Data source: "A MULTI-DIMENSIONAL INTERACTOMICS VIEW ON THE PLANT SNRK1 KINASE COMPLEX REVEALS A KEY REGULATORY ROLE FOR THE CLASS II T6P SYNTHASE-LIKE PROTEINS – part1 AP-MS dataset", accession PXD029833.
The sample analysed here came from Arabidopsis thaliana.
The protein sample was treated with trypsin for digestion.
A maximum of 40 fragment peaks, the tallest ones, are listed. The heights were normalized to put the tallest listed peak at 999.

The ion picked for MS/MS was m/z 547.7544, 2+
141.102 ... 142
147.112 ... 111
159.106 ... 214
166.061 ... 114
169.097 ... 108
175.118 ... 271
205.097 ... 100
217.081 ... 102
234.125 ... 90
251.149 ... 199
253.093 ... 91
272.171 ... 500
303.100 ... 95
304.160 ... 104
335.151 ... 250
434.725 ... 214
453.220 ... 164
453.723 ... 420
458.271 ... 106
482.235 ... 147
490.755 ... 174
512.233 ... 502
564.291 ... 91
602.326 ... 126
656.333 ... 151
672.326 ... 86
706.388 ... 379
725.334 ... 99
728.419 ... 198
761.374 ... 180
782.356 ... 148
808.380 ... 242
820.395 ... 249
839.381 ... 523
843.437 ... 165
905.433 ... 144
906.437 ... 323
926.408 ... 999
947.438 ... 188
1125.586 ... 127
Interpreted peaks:
175.118,y1
482.235,y4
725.334,y6
782.356,y7
839.381,y8
926.408,y9
512.233,y10++
169.097,b2
141.102,a2
Call: APSGGGWGYSR, 99%
Modified residues: none; Elemental formula: C48H67N15O15; Calculated monoisotopic mass: 1093.4941 Da; Bond coverage: 7 of 10; Protein match: DEAD-box ATP-dependent RNA helicase 52 (RH52, Q9M2F9); Organism: Arabidopsis thaliana; Observed mass: 1093.494 Da; Order not fixed by the main ion series: G6-W7, G8-S10